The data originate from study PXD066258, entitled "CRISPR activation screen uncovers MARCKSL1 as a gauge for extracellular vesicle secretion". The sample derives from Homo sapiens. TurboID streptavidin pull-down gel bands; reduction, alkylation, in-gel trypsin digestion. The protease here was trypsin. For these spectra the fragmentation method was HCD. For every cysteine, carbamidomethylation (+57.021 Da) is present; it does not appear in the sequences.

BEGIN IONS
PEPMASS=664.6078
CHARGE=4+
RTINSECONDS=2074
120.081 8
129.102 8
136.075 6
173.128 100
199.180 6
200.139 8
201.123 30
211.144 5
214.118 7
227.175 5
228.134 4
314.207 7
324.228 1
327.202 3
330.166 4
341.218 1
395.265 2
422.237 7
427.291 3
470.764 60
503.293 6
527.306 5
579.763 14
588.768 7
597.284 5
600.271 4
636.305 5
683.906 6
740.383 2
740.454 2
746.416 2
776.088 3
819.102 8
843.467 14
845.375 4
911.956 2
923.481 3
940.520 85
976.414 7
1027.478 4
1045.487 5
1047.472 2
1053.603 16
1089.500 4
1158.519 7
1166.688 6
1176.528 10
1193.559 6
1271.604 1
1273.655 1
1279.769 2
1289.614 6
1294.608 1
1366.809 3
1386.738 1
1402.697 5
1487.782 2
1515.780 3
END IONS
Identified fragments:
173.128	a2
199.180	internal LI-28
201.123	b2
211.144	internal IP
227.175	internal LI
314.207	internal ISL
324.228	internal IIP
330.166	b3
422.237	y7^2
427.291	internal ISLI
470.764	y8^2
503.293	y4
527.306	y9^2
579.763	b12-18^2
588.768	b12^2
636.305	b13-18^2
683.906	y12^2
740.454	y13^2
746.416	y6
776.088	y22^3
819.102	y23^3
843.467	y7
940.520	y8
1027.478	b11-18
1045.487	b11
1053.603	y9
1158.519	b12-18
1166.688	y10
1176.528	b12
1271.604	b13-18
1279.769	y11
1289.614	b13
1366.809	y12
Candidates, best first:
1) SLEAARGN[+0.9840]GTSMISLIIPPKDQISR [fairly confident]
Precursor mass error: -1.5 ppm | Intensity explained: 82% | Protein match: Eukaryotic peptide chain release factor subunit 1 (ETF1, P62495) | Position in protein: 23-47 | Species: Homo sapiens | Stretches of unproven order: S1-L2, A4-S11, K20-D21, Q22-R25